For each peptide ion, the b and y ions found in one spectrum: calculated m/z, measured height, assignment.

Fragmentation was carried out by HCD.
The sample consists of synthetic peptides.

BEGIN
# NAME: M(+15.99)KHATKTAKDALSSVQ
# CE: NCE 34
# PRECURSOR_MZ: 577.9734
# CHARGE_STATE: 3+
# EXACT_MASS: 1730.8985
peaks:
(147.076, 999) = y1+
(246.145, 112) = y2+
(276.138, 150) = b2+
(333.177, 6) = y3+
(357.192, 12) = b6++
(407.716, 5) = b7++
(413.197, 37) = b3+
(443.234, 11) = b8++
(484.234, 55) = b4+
(507.282, 22) = b9++
(533.293, 6) = y5+
(564.795, 16) = b10++
(574.320, 5) = y11++
(585.281, 30) = b5+
(600.314, 67) = b11++
(604.330, 3) = y6+
(656.856, 103) = b12++
(660.362, 7) = y13++
(700.372, 62) = b13++
(713.376, 22) = b6+
(728.891, 5) = y14++
(743.888, 157) = b14++
(793.422, 61) = b15++
(847.452, 3) = y8+
(885.461, 14) = b8+
(1013.556, 8) = b9+
(1019.537, 5) = y10+
(1128.583, 7) = b10+
(1199.620, 8) = b11+
(1248.679, 7) = y12+
(1312.704, 5) = b12+
END

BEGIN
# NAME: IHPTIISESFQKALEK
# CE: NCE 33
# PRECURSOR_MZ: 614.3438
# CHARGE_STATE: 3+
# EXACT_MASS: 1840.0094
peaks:
(147.113, 456) = y1+
(251.150, 999) = b2+
(276.155, 75) = y2+
(389.239, 77) = y3+
(449.251, 33) = b4+
(460.277, 81) = y4+
(475.769, 54) = y8++
(583.806, 54) = y10++
(588.372, 124) = y5+
(640.348, 53) = y11++
(675.419, 38) = b6+
(696.890, 86) = y12++
(716.430, 93) = y6+
(747.414, 138) = y13++
(795.940, 713) = y14++
(863.499, 73) = y7+
(864.470, 75) = y15++
(950.531, 163) = y8+
(1079.573, 106) = y9+
(1166.605, 378) = y10+
(1279.689, 176) = y11+
(1392.773, 48) = y12+
END

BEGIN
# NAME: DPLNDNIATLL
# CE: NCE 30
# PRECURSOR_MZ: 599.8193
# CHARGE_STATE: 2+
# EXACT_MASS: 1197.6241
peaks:
(132.102, 552) = y1+
(245.186, 770) = y2+
(326.171, 132) = b3+
(440.214, 283) = b4+
(669.284, 681) = b6+
(782.368, 999) = b7+
(853.405, 478) = b8+
(954.453, 534) = b9+
END

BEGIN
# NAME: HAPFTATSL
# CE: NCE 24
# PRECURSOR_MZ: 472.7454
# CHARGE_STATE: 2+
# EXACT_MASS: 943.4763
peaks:
(110.071, 51) = H immonium
(132.102, 709) = y1+
(209.103, 255) = b2+
(219.134, 999) = y2+
(277.640, 10) = b5++
(313.158, 29) = b6++
(320.182, 122) = y3+
(363.682, 35) = b7++
(453.224, 57) = b4+
(554.272, 75) = b5+
(625.309, 228) = b6+
(726.357, 163) = b7+
(813.389, 32) = b8+
END

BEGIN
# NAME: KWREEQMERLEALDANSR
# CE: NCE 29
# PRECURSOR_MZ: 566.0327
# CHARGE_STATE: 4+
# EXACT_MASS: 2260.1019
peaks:
(158.094, 33) = b2++
(175.119, 249) = y1+
(262.151, 85) = y2+
(338.175, 57) = y6++
(376.194, 115) = y3+
(429.217, 56) = b6++
(447.231, 303) = y4+
(505.917, 42) = b11+++
(529.596, 58) = b12+++
(567.291, 61) = b13+++
(572.807, 74) = y10++
(605.633, 145) = b14+++
(637.328, 99) = y11++
(649.650, 53) = y16+++
(675.342, 107) = y6+
(702.849, 105) = y12++
(711.676, 999) = y17+++
(758.372, 102) = b11++
(766.878, 61) = y13++
(793.891, 259) = b12++
(850.433, 62) = b13++
END

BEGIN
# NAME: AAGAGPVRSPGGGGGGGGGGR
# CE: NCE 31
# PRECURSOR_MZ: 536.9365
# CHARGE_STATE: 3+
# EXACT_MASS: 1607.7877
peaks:
(143.081, 145) = b2+
(200.103, 243) = b3+
(271.140, 55) = b4+
(403.205, 45) = y5+
(460.226, 47) = y6+
(517.248, 112) = y7+
(543.263, 91) = y14++
(574.269, 55) = y8+
(592.798, 71) = y15++
(631.291, 44) = y9+
(641.324, 574) = y16++
(669.835, 999) = y17++
(705.353, 107) = y18++
(733.864, 764) = y19++
(769.383, 53) = y20++
(842.386, 56) = y12+
END

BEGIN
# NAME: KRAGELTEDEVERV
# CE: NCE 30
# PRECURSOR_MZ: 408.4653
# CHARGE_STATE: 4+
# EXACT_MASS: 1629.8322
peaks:
(118.086, 999) = y1+
(251.653, 59) = y4++
(271.656, 22) = b5++
(274.187, 126) = y2+
(328.198, 98) = b6++
(378.722, 118) = b7++
(403.230, 885) = y3+
(500.757, 371) = b9++
(502.298, 442) = y4+
(542.305, 118) = b5+
(565.278, 94) = b10++
(631.341, 65) = y5+
(655.389, 105) = b6+
(746.368, 29) = y6+
(756.436, 32) = b7+
(885.479, 21) = b8+
(1000.506, 32) = b9+
END

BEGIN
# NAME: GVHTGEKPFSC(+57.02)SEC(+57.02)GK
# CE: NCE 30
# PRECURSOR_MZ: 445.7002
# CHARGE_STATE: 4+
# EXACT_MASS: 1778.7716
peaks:
(147.113, 317) = y1+
(157.097, 91) = b2+
(204.134, 354) = y2+
(294.156, 261) = b3+
(347.510, 68) = b10+++
(364.165, 999) = y3+
(395.204, 77) = b4+
(403.711, 78) = b8++
(452.225, 360) = b5+
(477.246, 279) = b9++
(493.208, 385) = y4+
(520.762, 362) = b10++
(580.240, 693) = y5+
(581.268, 341) = b6+
(600.777, 108) = b11++
(644.293, 68) = b12++
(709.363, 109) = b7+
(740.270, 70) = y6+
END

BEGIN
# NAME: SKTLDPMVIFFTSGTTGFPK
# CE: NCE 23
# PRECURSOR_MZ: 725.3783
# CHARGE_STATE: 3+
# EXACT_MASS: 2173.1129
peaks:
(147.113, 181) = y1+
(216.134, 58) = b2+
(244.166, 783) = y2+
(387.197, 30) = b7++
(391.234, 151) = y3+
(436.731, 245) = b8++
(493.273, 253) = b9++
(521.764, 178) = y10++
(545.293, 158) = b5+
(549.303, 106) = y5+
(566.807, 385) = b10++
(595.298, 140) = y11++
(640.341, 414) = b11++
(642.346, 34) = b6+
(650.351, 210) = y6+
(651.840, 87) = y12++
(690.865, 358) = b12++
(707.372, 986) = y7+
(734.381, 109) = b13++
(762.892, 42) = b14++
(773.386, 195) = b7+
(794.404, 708) = y8+
(813.416, 106) = b15++
(872.455, 608) = b8+
(892.450, 88) = b17++
(895.452, 999) = y9+
(929.476, 105) = y17++
(965.985, 368) = b18++
(980.000, 49) = y18++
(985.539, 765) = b9+
(1042.520, 495) = y10+
(1132.607, 342) = b10+
(1189.589, 307) = y11+
(1279.676, 41) = b11+
(1302.673, 58) = y12+
END

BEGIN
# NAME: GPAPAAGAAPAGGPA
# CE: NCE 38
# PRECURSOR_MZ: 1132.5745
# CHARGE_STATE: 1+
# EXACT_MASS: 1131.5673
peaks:
(155.081, 207) = b2+
(187.108, 608) = y2+
(226.119, 627) = b3+
(244.129, 152) = y3+
(301.151, 172) = y4+
(323.171, 330) = b4+
(372.188, 68) = y5+
(394.208, 370) = b5+
(465.246, 260) = b6+
(469.241, 999) = y6+
(522.267, 184) = b7+
(540.278, 244) = y7+
(593.304, 223) = b8+
(664.341, 75) = b9+
END

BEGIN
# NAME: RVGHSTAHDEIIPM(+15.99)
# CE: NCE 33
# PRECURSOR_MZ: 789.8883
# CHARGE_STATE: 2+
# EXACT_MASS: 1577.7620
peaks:
(166.053, 111) = y1+
(263.106, 999) = y2+
(376.190, 52) = y3+
(423.720, 31) = b8++
(481.234, 186) = b9++
(545.755, 759) = b10++
(602.297, 285) = b11++
(658.839, 50) = b12++
(709.374, 37) = b7+
(846.433, 20) = b8+
(961.460, 77) = b9+
(1090.502, 77) = b10+
(1203.587, 103) = b11+
(1316.671, 299) = b12+
END

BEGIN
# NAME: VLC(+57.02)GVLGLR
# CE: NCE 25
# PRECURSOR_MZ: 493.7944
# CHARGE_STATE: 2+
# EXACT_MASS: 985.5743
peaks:
(175.119, 25) = y1+
(213.160, 354) = b2+
(288.203, 12) = y2+
(345.224, 150) = y3+
(373.190, 140) = b3+
(387.718, 536) = y7++
(430.212, 47) = b4+
(444.260, 202) = y8++
(458.309, 219) = y4+
(529.280, 46) = b5+
(557.377, 59) = y5+
(614.398, 449) = y6+
(642.364, 16) = b6+
(699.386, 5) = b7+
(774.429, 999) = y7+
(812.470, 2) = b8+
(887.513, 60) = y8+
END

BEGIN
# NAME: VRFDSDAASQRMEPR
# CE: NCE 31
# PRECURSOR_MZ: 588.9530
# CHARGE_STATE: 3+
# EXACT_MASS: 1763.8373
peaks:
(175.119, 79) = y1+
(256.177, 26) = b2+
(272.172, 889) = y2+
(344.682, 5) = y5++
(360.669, 8) = b6++
(396.188, 13) = b7++
(401.214, 25) = y3+
(408.711, 6) = y6++
(431.706, 10) = b8++
(452.227, 7) = y7++
(475.222, 7) = b9++
(487.745, 5) = y8++
(518.272, 93) = b4+
(523.264, 415) = y9++
(532.255, 53) = y4+
(580.777, 17) = y10++
(605.304, 8) = b5+
(617.302, 48) = b11++
(624.294, 120) = y11++
(681.807, 46) = y12++
(682.822, 53) = b12++
(720.331, 251) = b6+
(747.344, 999) = b13++
(755.341, 156) = y13++
(791.368, 50) = b7+
(795.870, 21) = b14++
(833.392, 6) = y14++
(862.405, 33) = b8+
(949.437, 11) = b9+
(1077.496, 8) = b10+
END